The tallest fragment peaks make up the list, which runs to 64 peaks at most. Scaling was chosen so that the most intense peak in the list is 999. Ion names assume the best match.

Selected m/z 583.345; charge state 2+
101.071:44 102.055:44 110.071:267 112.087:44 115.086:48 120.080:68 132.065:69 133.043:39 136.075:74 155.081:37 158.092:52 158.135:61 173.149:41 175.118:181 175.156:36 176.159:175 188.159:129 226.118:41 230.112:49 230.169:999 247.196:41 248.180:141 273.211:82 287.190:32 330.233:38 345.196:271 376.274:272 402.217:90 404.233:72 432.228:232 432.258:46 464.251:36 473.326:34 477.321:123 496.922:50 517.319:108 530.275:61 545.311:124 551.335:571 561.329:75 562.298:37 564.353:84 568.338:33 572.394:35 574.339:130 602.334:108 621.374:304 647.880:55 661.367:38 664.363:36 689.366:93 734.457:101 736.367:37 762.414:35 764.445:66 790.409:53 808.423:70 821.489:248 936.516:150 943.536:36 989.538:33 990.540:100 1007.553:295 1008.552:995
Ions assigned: [(376.274, "y1"), (477.321, "y2"), (564.353, "y3"), (621.374, "y4"), (734.457, "y5"), (821.489, "y6"), (345.196, "b1"), (432.228, "b2"), (545.311, "b3"), (602.334, "b4"), (689.366, "b5"), (790.409, "b6"), (404.233, "a2"), (517.319, "a3"), (661.367, "a5"), (762.414, "a6"), (574.339, "precursor-H2O 2+"), (230.169, "cleaved tag")]
Likeliest peptide: (+229.16)-DSIGSTK(+229.16) (firm)
Calculated monoisotopic mass: 1164.6756 Da
Cleavages seen: 6 of 6
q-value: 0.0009
Source protein: Inositol 1,4,5-trisphosphate receptor (NEMVEDRAFT_v1g244707, A7SEK1)
Location: 1106-1112
Organism: Nematostella vectensis

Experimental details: Sample from Nematostella vectensis. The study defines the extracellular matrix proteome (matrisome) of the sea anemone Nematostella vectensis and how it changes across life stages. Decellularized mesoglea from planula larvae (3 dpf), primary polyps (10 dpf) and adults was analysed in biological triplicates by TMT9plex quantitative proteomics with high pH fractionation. Conditions of this sample: material: decellularized mesoglea (extracellular matrix). For digestion, trypsin was used. Instrument for these spectra: Q Exactive.